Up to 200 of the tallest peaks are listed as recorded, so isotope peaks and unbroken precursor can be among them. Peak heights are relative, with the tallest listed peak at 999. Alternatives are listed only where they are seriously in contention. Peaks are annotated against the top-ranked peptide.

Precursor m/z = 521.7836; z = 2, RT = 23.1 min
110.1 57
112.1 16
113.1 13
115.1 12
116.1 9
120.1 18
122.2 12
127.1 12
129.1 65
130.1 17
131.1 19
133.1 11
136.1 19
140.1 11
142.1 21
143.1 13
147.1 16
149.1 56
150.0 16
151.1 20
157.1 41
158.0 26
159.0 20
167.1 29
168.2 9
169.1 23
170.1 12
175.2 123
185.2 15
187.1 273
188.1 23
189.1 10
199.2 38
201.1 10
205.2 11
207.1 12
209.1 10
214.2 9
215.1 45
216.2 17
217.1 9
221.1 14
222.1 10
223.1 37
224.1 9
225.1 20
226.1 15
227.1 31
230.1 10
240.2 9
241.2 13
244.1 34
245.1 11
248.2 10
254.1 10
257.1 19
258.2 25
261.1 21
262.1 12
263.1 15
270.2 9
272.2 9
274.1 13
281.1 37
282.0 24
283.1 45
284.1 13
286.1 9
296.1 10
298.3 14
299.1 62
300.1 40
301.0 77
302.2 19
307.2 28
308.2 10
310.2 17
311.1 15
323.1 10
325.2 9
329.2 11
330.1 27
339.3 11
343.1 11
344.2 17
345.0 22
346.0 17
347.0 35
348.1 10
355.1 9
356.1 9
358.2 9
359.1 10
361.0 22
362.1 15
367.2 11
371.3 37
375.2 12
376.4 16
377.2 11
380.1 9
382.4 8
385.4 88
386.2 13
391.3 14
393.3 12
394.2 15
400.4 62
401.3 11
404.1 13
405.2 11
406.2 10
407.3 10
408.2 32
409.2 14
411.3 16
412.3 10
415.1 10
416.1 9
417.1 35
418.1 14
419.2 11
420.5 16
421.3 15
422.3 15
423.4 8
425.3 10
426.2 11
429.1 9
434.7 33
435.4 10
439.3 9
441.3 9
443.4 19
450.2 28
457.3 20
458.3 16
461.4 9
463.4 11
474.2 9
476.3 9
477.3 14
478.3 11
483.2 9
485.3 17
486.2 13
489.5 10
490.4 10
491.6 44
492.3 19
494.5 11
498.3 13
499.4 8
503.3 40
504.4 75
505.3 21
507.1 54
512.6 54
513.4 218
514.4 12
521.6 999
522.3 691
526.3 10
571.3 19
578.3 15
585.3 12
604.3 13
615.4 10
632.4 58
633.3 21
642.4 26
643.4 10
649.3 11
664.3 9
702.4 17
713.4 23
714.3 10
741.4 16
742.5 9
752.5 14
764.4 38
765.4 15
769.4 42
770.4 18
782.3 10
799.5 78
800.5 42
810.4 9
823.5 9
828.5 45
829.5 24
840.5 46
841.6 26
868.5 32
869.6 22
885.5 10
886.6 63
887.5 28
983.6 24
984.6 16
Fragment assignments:
175.2: y1
274.1: y2
411.3: y3
702.4: y6
799.5: y7
400.4: y7^2+
886.6: y8
244.1: b2
485.3: b5
632.4: b6
769.4: b7
385.4: b7^2+
868.5: b8
227.1: b2-17
615.4: b6-17
129.1: a1
840.5: a8
110.1: Imm-H
120.1: Imm-F
633.3: b6 M+1
770.4: b7 M+1
800.5: y7 M+1
869.6: b8 M+1
887.5: y8 M+1
Interpretation: RSPGSFHVR (confidence 99%)
Precursor error: +5.6 ppm | Intensity explained: 16% | Cleavages seen: 7 of 8 | From protein: Uncharacterized protein (Tb09.211.3630, Q38DE6) | Position in protein: 116-124 | Species: Trypanosoma brucei | Measured neutral mass: 1041.553 Da | Residues whose order the peaks leave open: G4-S5

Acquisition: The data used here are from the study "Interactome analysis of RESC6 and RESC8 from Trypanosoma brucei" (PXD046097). Taxon: Trypanosoma brucei. Protease: trypsin. Setup: Orbitrap Fusion Lumos, HCD. Fragment tolerance: 0.5 m/z.